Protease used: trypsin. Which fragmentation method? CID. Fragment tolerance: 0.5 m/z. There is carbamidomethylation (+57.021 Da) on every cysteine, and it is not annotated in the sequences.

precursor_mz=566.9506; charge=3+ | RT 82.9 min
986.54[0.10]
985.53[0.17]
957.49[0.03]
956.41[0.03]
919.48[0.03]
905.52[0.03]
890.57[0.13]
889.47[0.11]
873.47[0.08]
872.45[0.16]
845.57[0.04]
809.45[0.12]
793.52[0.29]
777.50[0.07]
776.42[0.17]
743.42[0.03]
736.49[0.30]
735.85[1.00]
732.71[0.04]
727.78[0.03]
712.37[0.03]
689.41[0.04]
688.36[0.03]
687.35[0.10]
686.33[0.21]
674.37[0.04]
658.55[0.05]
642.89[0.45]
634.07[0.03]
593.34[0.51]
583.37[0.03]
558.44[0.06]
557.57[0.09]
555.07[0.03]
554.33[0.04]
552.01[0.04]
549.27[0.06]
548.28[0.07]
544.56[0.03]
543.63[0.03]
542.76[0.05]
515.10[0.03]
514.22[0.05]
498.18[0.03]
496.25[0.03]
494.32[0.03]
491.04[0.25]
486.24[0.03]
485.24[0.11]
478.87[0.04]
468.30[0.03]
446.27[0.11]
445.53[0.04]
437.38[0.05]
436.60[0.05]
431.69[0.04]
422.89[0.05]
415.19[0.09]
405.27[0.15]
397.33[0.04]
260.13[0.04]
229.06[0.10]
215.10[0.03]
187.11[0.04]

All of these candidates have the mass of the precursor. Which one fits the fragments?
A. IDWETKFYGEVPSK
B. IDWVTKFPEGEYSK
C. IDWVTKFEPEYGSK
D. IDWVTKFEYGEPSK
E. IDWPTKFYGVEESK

IDWVTKFPEGEYSK, labeled B. Matched fragment ions of the b and y series: 7 for A, 21 for B, 18 for C, 16 for D and 8 for E.

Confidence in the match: confident, 99%
Ions assigned:
* 583.37 = y5
* 712.37 = y6
* 809.45 = y7
* 405.27 = y7(2+)
* 956.41 = y8
* 478.87 = y8(2+)
* 542.76 = y9(2+)
* 593.34 = y10(2+)
* 642.89 = y11(2+)
* 735.85 = y12(2+)
* 491.04 = y12(3+)
* 793.52 = y13(2+)
* 229.06 = b2
* 415.19 = b3
* 514.22 = b4
* 743.42 = b6
* 890.57 = b7
* 494.32 = b8(2+)
* 496.25 = b4-H2O
* 872.45 = b7-H2O
* 485.24 = b8-H2O(2+) or y12-H2O(3+)
* 873.47 = b7-H2O iso1